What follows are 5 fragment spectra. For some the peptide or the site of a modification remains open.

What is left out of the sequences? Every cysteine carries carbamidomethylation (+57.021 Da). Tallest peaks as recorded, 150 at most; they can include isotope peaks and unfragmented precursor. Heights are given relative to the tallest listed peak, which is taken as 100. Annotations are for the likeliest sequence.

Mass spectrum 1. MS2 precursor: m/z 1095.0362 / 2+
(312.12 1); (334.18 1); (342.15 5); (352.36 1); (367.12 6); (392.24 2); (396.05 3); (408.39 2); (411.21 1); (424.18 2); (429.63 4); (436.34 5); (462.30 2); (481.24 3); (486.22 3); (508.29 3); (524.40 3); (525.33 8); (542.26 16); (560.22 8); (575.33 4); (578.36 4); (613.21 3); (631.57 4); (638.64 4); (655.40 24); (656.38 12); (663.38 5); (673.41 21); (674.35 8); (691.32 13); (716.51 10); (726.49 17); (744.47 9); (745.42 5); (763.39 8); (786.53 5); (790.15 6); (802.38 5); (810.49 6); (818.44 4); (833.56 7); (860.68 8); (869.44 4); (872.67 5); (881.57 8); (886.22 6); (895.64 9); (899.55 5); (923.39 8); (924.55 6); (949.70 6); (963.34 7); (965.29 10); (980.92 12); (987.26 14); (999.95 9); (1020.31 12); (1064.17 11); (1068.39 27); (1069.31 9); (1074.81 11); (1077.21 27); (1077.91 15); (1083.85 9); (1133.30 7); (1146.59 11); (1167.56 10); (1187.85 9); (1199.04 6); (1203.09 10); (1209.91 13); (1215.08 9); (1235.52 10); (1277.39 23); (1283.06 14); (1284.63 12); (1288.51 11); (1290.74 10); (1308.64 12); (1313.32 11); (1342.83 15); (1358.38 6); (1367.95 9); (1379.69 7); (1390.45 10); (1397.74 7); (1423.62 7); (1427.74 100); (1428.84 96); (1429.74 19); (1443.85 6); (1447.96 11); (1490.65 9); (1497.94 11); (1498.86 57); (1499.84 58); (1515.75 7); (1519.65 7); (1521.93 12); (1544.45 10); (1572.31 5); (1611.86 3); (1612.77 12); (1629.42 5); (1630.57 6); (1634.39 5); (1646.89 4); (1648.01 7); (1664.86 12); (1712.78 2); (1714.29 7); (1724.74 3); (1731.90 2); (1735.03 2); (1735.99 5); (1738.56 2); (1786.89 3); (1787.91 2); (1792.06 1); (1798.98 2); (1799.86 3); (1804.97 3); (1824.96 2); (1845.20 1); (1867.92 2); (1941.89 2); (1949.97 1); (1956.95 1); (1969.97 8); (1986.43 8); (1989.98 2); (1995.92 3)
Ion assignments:
367.12 y3
525.33 y5
810.49 y8
923.39 y9
1427.74 y13
1498.86 y14
1611.86 y15
578.36 b5
691.32 b6
1379.69 b12
1664.86 b15
508.29 y5-NH3
312.12 b3-H2O
560.22 b5-H2O
673.41 b6-H2O
744.47 b7-H2O
1646.89 b15-H2O
1804.97 b17-H2O
663.38 a6
674.35 b6-H2O isotope
745.42 b7-H2O isotope
924.55 y9 isotope
1428.84 y13 isotope
1499.84 y14 isotope
Peptide: (+42.01)-SAEFTLAPDEYITALSAYGK
Confidence: very low, 35%
Alternative assignments: other [moderate, 65%]

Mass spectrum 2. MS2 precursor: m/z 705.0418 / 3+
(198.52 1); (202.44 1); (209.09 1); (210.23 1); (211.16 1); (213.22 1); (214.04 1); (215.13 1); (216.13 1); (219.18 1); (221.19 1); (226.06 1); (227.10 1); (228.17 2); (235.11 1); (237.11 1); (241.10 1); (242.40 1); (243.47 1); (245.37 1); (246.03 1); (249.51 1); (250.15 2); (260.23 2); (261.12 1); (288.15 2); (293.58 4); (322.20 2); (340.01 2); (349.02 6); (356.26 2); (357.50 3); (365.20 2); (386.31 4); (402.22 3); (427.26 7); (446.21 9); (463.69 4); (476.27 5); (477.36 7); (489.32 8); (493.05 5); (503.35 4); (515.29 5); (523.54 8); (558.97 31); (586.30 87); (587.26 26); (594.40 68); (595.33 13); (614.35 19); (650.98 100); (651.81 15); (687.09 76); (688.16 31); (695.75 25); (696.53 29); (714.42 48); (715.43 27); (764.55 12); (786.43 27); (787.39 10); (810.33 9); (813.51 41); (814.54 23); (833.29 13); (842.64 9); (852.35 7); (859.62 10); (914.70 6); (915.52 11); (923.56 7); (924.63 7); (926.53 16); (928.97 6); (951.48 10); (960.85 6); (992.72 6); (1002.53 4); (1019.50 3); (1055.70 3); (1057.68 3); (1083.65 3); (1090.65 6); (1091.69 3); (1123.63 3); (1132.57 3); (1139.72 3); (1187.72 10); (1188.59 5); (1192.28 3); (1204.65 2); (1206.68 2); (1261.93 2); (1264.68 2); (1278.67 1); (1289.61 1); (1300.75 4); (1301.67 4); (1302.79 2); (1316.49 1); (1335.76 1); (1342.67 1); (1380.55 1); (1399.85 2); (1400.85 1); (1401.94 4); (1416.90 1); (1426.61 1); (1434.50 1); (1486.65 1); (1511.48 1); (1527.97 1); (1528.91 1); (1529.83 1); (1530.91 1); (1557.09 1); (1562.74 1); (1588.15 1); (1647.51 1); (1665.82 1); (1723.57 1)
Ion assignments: -
Peptide: unidentified

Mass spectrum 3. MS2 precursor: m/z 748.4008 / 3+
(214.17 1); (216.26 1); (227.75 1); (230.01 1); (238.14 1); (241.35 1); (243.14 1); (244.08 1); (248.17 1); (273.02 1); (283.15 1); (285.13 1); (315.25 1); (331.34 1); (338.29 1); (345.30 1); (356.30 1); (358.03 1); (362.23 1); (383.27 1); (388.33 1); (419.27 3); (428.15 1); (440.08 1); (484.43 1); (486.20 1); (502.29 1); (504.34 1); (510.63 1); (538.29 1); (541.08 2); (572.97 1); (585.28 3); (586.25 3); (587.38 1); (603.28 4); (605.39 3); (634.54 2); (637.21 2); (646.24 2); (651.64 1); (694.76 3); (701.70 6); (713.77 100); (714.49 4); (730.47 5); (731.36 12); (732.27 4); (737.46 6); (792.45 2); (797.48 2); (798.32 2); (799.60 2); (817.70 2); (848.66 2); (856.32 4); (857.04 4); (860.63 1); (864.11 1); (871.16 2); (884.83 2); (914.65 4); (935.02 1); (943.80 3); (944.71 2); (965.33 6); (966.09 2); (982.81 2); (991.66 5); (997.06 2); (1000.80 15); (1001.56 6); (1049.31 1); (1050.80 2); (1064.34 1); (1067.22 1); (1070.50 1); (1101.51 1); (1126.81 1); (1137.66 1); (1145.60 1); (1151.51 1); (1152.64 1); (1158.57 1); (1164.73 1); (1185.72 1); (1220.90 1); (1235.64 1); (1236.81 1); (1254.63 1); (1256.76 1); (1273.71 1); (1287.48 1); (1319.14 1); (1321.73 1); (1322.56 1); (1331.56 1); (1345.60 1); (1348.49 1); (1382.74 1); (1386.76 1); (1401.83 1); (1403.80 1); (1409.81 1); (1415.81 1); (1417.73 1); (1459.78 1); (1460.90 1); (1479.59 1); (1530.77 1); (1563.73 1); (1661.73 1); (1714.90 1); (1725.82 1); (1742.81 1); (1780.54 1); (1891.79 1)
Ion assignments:
817.70 y7
701.70 y12++
730.47 y13++
1000.80 y17++
713.77 b13++
Peptide: (+42.01)-GGSLWQLGQSITRRLAQSDK
Confidence: very low, 35%
Alternative assignments: other [moderate, 65%]

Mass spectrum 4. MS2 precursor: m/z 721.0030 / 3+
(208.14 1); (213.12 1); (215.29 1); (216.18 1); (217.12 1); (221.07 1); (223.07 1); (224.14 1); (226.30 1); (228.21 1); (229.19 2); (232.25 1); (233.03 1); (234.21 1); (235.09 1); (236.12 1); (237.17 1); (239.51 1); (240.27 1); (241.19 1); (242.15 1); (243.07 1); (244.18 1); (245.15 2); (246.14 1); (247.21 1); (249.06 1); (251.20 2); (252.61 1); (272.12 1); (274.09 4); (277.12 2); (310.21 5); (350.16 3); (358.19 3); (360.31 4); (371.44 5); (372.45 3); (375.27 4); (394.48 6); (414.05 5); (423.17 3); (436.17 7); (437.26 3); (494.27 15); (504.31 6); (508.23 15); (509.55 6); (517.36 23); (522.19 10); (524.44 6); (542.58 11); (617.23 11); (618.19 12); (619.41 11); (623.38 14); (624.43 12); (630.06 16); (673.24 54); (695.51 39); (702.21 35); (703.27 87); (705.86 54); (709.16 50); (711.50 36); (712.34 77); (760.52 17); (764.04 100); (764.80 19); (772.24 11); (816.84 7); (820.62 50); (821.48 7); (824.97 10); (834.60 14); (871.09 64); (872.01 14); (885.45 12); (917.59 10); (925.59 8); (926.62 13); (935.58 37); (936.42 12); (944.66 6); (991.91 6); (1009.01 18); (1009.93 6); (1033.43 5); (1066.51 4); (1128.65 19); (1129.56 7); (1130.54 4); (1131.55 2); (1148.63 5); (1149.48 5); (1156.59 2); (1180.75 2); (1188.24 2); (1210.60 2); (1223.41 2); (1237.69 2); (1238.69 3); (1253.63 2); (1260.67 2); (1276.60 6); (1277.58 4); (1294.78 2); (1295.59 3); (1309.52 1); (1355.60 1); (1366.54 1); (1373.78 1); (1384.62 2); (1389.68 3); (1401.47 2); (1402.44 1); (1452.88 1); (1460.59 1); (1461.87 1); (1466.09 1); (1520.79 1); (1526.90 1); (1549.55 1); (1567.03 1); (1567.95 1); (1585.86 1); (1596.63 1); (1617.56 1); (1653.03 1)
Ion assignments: -
Peptide: no confident match

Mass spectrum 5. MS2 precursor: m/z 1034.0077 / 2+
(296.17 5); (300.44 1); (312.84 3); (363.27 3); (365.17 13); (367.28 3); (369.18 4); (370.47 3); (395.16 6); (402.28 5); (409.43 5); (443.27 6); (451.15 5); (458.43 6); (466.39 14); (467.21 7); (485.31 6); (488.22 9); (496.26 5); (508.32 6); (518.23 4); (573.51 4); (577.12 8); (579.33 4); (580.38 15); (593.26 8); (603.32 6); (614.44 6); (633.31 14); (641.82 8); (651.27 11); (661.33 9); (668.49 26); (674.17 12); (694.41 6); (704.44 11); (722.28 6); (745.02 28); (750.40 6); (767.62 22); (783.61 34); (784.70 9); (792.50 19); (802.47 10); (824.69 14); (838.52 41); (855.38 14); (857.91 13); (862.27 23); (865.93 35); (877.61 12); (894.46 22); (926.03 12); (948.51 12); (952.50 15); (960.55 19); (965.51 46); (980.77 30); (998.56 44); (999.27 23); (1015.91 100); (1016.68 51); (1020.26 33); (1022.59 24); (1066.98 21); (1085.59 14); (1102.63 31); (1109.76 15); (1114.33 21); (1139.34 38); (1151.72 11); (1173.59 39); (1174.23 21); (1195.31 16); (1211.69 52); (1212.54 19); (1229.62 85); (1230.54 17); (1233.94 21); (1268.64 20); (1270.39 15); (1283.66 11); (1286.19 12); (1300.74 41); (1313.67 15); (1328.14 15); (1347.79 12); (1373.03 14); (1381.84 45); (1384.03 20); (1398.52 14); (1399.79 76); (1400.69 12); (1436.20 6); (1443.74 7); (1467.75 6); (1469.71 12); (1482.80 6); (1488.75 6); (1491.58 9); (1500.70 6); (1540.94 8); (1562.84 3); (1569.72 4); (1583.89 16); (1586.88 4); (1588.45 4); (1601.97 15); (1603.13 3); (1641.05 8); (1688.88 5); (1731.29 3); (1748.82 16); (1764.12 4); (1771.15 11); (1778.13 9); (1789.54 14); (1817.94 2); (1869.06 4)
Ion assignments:
633.31 y5
1173.59 y10
1467.75 y12
894.46 b7
1562.84 b13
1748.82 b14
488.22 y4-NH3
458.43 a4
Peptide: LWGENFFDPATRKWS(+27.99)GK
Confidence: very low, 35%
Alternative assignments: other [moderate, 65%]

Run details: Material from Arabidopsis thaliana was analysed. Digested with trypsin. The peptides were measured on LTQ Orbitrap Velos. Fragments were measured at unit resolution, so match them within 0.5 m/z.